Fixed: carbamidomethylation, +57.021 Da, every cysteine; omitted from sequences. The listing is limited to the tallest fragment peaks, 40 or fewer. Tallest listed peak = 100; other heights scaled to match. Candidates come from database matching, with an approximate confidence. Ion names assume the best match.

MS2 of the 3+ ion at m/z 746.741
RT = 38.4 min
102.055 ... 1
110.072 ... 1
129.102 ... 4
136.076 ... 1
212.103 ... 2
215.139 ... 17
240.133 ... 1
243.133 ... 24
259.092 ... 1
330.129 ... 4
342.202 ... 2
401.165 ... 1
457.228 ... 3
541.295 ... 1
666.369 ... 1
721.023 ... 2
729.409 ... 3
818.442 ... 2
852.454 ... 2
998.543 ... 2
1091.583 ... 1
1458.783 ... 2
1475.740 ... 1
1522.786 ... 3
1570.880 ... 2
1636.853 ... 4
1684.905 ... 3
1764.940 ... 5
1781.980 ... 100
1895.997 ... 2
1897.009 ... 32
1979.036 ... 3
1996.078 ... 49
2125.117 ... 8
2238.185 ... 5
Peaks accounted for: 729.409 -> y12²⁺, 1570.880 -> y13, 1781.980 -> y15, 1897.009 -> y16, 1996.078 -> y17, 998.543 -> y17²⁺, 2125.117 -> y18, 243.133 -> b2, 342.202 -> b3, 457.228 -> b4, 129.102 -> y1-H2O, 852.454 -> b15-H2O²⁺, 215.139 -> a2, 212.103 -> int PN, 102.055 -> Imm-E
Hits:
  LEVDPNIQAVRTQEKEQIK (confidence 90%)
Mods: none | Calculated monoisotopic mass: 2237.2016 Da | Intensity explained: 85% | Backbone bonds with an ion: 6 of 18 | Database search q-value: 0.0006 | Organism: Mus musculus

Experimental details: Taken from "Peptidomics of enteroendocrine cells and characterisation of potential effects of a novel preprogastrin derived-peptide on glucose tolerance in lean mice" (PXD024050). Taxon: Mus musculus. Digested with trypsin. What were the spectra measured on? Q Exactive.